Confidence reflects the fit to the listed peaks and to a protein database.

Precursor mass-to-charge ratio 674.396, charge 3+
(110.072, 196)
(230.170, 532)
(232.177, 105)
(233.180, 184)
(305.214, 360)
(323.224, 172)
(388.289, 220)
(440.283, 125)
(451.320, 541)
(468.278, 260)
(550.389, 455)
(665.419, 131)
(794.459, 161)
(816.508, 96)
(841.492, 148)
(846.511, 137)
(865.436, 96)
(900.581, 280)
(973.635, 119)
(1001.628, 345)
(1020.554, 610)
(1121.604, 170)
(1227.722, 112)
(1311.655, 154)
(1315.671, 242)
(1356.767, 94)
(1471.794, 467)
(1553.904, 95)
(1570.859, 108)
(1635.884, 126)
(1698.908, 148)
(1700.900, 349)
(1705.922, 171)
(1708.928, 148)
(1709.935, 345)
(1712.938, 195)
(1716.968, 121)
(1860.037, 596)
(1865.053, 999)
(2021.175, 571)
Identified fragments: 451.32 [y1 +K[TMTpro]], 550.39 [y2 +V], 665.42 [y3 +D], 794.46 [y4 +E], 1020.55 [y6 +PE], 1121.60 [y7 +T], 1553.90 [y8 +K[TMTpro]], 468.28 [b1 +[TMTpro]-Y], 900.58 [b2 +K[TMTpro]], 1001.63 [b3 +T], 1227.72 [b5 +PE], 1356.77 [b6 +E], 1471.79 [b7 +D], 1570.86 [b8 +V], 440.28 [a1], 973.64 [a3], 2021.18 [prec], 305.21 [intact tag]
Proposed sequence: [TMTpro]-YK[TMTpro]TPEEDVK[TMTpro] (very high, 99%)
PTMs: a TMTpro tag on the N-terminus, a TMTpro tag on K2 and a TMTpro tag on K9
Calculated monoisotopic mass: 2020.1662 Da
Explained intensity: 48%
Bond coverage: 7 of 8
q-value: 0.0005
From protein: Collagen alpha-1(XII) chain (COL12A1, Q99715)
Taxon: Homo sapiens
Neutral mass: 2020.166 Da
Residues whose order the peaks leave open: P4-E5

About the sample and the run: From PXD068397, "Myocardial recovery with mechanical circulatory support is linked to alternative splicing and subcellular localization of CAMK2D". This sample is of Homo sapiens origin. Proteins were proteolysed with trypsin. MS used: Q Exactive HF-X. Fragment m/z values are singly charged equivalents where a charge could be assigned, and as recorded otherwise.